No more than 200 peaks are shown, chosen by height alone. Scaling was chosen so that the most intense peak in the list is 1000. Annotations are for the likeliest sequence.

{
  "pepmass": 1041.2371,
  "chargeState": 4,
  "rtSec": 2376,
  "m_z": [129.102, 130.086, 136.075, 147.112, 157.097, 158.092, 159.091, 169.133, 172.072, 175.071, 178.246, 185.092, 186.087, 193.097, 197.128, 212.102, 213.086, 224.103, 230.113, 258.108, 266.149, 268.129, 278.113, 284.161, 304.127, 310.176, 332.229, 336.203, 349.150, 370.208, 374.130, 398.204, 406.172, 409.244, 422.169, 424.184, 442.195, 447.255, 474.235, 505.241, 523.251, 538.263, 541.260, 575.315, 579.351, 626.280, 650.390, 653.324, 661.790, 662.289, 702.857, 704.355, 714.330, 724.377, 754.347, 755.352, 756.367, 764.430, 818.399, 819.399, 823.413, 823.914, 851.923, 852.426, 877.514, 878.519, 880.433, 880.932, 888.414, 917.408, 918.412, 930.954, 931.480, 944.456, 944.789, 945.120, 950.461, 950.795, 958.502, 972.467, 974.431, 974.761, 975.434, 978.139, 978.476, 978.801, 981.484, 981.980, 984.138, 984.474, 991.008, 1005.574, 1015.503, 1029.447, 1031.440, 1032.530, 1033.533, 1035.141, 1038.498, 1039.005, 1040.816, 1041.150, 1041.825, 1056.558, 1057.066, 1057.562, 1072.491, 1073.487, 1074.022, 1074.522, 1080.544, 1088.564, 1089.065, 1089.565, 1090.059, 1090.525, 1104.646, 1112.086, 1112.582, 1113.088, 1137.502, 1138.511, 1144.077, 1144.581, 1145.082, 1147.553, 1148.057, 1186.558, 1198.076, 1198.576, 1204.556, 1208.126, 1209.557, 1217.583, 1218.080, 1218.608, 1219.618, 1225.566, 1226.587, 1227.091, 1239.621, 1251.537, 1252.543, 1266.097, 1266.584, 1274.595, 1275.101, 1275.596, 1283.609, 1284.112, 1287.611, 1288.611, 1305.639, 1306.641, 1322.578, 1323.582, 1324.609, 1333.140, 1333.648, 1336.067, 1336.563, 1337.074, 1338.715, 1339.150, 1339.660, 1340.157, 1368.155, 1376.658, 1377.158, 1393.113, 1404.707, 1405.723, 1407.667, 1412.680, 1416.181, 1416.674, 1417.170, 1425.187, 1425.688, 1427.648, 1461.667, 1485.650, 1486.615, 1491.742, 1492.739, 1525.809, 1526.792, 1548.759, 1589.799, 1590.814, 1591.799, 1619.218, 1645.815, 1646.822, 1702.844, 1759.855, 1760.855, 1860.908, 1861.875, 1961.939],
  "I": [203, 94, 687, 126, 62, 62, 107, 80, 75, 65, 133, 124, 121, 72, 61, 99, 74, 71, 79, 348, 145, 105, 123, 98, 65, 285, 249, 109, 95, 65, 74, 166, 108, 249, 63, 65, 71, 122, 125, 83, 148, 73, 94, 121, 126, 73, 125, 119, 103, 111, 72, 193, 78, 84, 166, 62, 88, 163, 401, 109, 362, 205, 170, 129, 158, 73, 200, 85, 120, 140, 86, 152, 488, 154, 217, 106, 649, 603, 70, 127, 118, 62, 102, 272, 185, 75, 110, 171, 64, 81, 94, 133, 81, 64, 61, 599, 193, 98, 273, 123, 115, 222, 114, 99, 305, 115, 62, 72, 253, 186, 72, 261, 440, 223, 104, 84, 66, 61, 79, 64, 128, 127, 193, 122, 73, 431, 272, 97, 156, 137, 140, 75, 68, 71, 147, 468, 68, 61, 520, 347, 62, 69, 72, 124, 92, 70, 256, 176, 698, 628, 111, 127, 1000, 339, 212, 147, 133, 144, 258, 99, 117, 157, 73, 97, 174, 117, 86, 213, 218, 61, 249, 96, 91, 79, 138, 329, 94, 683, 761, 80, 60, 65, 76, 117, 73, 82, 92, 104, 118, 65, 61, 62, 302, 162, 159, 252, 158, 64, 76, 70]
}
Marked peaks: 147.112 y1 +K, 310.176 y2 +Y, 409.244 y3 +V, 579.351 y5 +GI, 650.390 y6 +A, 764.430 y7 +N, 877.514 y8 +L, 1005.574 y9 +Q, 1104.646 y10 +V, 1338.715 y12 +SM[Oxidation], 1589.799 y14 +HN, 1088.564 y19^2, 1339.150 y24^2, 626.280 b7, 754.347 b8 +Q, 917.408 b9 +Y, 974.431 b10 +G, 1137.502 b11 +Y, 1251.537 b12 +N, 1322.578 b13 +A, 661.790 b13^2, 1485.650 b14 +Y, 129.102 y1-H2O, 130.086 y1-NH3, 1525.809 y14-CH4SO, 981.980 y17-NH3^2, 1056.558 y19-CH4SO^2, 1144.077 y20-NH3^2, 424.184 b4-NH3, 212.102 b4-H2O^2, 186.087 int GAG, 349.150 int GQY, 374.130 int SNGD, 406.172 int GQYG, 422.169 int YSNG, 474.235 int PVYN, 724.377 int PVYNIH, 136.075 imm(Y), 662.289 b13^2 isotope, 755.352 b8 isotope, 878.519 y8 isotope, 918.412 b9 isotope, 975.434 b10 isotope, 1089.065 y19^2 isotope, 1089.565 y19^2 2nd isotope, 1090.059 y19^2 3rd isotope, 1138.511 b11 isotope, 1144.581 y20-NH3^2 isotope, 1145.082 y20-NH3^2 2nd isotope, 1252.543 b12 isotope, 1323.582 b13 isotope, 1339.660 y24^2 isotope, 1340.157 y24^2 2nd isotope, 1590.814 y14 isotope
Best candidate: TKND[Dehydrated]GAGQYGYNAYSNGDQPVYNIHNSM[Oxidation]VQLNAGIVYK (long shot, 25%); alternatively T[Dehydrated]KNDGAGQYGYNAYSNGDQPVYNIHNSM[Oxidation]VQLNAGIVYK (long shot, 15%)

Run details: The analysed material came from Prevotella intermedia ATCC 25611 = DSM 20706. Conditions of this sample: strain: ATCC 25611. Digest: trypsin. For these measurements the instrument was Orbitrap Fusion Lumos.